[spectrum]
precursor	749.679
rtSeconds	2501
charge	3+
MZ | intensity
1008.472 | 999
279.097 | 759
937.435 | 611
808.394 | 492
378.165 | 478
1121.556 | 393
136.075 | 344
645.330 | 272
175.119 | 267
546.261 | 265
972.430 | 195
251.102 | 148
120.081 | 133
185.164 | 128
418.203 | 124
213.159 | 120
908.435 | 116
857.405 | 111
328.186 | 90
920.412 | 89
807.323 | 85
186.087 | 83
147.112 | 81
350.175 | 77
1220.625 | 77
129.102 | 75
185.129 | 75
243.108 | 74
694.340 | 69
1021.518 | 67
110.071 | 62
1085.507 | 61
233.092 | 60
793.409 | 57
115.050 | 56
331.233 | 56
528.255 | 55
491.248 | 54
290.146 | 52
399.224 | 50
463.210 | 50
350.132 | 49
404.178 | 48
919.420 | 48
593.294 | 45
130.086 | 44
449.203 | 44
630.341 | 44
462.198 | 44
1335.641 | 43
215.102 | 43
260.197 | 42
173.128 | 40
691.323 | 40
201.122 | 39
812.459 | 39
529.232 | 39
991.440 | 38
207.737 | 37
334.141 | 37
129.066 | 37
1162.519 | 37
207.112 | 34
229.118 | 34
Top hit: FGEQGSSNIGGQIDYTM(ox)DALK
Conf.: confident
Molecular formula: C95H147N25O36S
Calculated mass: 2246.0161 Da
Explained intensity: 22%
Precursor neutral mass: 2246.015 Da
Order taken from the database: F1-E3, G5-N8, G10-Q12, M17-D18
Identified fragments: 120.081 -> immonium F, 129.102 -> y(1)-H2O, 130.086 -> y(1)-NH3, 136.075 -> immonium Y, 147.112 -> y(1), 260.197 -> y(2), 331.233 -> y(3), 334.141 -> b(3), 462.198 -> b(4), 593.294 -> y(5), 630.341 -> y(6)-CH4SO, 694.340 -> y(6), 793.409 -> y(7)-CH4SO, 807.323 -> b(8), 857.405 -> y(7), 908.435 -> y(8)-CH4SO, 920.412 -> b(9), 972.430 -> y(8), 1021.518 -> y(9)-CH4SO, 1085.507 -> y(9), 1162.519 -> b(12)

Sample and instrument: The peptides result from digestion with trypsin. Instrument used: Q Exactive. Fragmentation used: HCD.